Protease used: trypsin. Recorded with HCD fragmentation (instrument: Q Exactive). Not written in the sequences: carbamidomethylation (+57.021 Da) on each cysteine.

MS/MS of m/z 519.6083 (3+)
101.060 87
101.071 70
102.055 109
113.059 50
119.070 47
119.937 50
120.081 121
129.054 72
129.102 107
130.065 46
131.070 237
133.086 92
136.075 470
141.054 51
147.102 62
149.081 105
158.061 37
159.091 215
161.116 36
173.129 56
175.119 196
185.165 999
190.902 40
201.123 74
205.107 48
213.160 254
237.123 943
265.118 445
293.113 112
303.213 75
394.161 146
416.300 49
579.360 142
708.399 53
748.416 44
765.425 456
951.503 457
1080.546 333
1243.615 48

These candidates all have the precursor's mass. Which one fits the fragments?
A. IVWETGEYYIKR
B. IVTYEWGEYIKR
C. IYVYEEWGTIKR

Candidate B. b and y ions matched in the spectrum: 5 for A, 10 for B and 3 for C.

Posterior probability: 99%
Peak identities:
  102.06 immonium E
  136.08 immonium Y
  159.09 immonium W
  173.13 internal-VT-CO
  175.12 y1
  185.17 a2
  201.12 internal-VT
  213.16 b2
  237.12 internal-TY-CO
  265.12 internal-TY
  293.11 internal-YE
  303.21 y2
  394.16 internal-TYE
  416.30 y3
  579.36 y4
  708.40 y5
  765.43 y6
  951.50 y7
  1080.55 y8
  1243.62 y9